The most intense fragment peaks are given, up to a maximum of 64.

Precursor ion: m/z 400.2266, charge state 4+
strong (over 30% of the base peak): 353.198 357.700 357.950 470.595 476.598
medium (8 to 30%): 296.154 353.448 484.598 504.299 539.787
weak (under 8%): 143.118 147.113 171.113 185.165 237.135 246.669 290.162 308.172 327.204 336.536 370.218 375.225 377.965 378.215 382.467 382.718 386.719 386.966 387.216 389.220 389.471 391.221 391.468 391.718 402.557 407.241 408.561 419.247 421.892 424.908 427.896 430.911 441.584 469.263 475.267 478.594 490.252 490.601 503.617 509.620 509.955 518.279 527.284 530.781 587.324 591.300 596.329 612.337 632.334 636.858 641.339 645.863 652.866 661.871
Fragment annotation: 143.12 -> a(2); 147.11 -> y(1); 171.11 -> b(2); 237.14 -> VH internal; 290.16 -> b(3)-H2O; 296.15 -> y(5)(2+); 308.17 -> b(3); 336.54 -> b(9)(3+); 357.70 -> y(12)(4+); 357.95 -> y(12)(4+) 13C; 370.22 -> b(10)(3+); 375.23 -> y(3); 382.47 -> y(13)(4+); 382.72 -> y(13)(4+) 13C; 391.22 -> RPH internal; 407.24 -> b(4); 408.56 -> b(11)(3+); 430.91 -> y(11)(3+); 441.58 -> b(12)(3+); 476.60 -> y(12)(3+); 484.60 -> b(13)(3+); 490.25 -> y(4); 504.30 -> b(9)(2+); 509.62 -> y(13)(3+); 509.96 -> y(13)(3+) 13C; 530.78 -> y(9)-H2O(2+); 539.79 -> y(9)(2+); 587.32 -> y(10)-H2O(2+); 591.30 -> y(5); 596.33 -> y(10)(2+); 612.34 -> b(11)(2+); 636.86 -> y(11)-H2O(2+); 645.86 -> y(11)(2+); 652.87 -> b(12)-H2O(2+); 661.87 -> b(12)(2+)
Sequence: AVHVIPRPHTDVEK, 99%
Modifications: none; Chemical formula: C71H116N22O20; Calculated mass: 1596.8736 Da; Share of listed intensity explained: 61%; Bonds covered: 10 of 13; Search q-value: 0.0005; Order not shown by the fragments: P6-H9

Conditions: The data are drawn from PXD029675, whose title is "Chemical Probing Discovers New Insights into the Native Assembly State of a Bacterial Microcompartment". Material from Salmonella enterica subsp. enterica serovar Typhimurium str. LT2 was analysed. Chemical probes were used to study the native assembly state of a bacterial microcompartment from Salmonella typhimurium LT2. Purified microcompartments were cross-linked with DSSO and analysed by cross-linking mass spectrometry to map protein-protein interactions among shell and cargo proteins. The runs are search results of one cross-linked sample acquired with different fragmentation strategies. Recorded for this sample: strain: LT2; treatment: DSSO cross-linker. Enzymatic digestion was performed using trypsin. Run on Orbitrap Fusion Lumos, fragmented with CID.